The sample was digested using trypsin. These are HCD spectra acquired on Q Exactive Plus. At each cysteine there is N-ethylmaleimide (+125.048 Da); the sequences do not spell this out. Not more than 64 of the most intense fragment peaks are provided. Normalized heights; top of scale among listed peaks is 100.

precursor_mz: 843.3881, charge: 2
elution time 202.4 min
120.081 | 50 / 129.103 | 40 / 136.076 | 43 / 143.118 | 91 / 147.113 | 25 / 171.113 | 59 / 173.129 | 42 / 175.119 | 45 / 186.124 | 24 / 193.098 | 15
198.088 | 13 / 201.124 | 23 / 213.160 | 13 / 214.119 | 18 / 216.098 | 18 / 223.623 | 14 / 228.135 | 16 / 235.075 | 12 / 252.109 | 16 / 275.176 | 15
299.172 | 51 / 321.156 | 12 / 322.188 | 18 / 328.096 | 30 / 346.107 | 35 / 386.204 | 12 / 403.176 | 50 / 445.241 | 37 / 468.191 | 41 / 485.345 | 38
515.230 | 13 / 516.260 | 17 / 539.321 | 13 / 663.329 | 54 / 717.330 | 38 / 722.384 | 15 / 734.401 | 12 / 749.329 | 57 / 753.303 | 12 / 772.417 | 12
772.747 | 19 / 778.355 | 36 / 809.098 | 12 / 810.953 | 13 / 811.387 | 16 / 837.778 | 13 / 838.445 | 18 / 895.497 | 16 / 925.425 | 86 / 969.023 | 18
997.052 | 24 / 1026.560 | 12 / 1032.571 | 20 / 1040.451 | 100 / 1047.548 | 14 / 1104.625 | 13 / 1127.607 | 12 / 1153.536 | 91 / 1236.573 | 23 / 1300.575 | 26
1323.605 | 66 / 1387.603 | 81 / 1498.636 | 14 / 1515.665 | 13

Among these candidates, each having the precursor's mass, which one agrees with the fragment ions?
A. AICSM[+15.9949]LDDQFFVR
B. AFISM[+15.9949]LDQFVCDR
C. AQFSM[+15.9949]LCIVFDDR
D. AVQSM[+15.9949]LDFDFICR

Choice D, AVQSM[+15.9949]LDFDFICR.

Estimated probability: 0.99
Peak labels: imm(F) (120.081), a2+ (143.118), b2+ (171.113), y1+ (175.119), QS-H2O internal (198.088), QS internal (216.098), VQ internal (228.135), SM[+15.9949] internal (235.075), b3+ (299.172), b4+ (386.204), y2+ (403.176), b5-H2O+ (515.230), y3+ (516.260), y4+ (663.329), y11-H2O++ (749.329), y5+ (778.355), p-CH4SO++ (811.387), y6+ (925.425), y7+ (1040.451), y8+ (1153.536), y9-CH4SO+ (1236.573), y9+ (1300.575), y10-CH4SO+ (1323.605), y10+ (1387.603), y11-NH3+ (1498.636), y11+ (1515.665)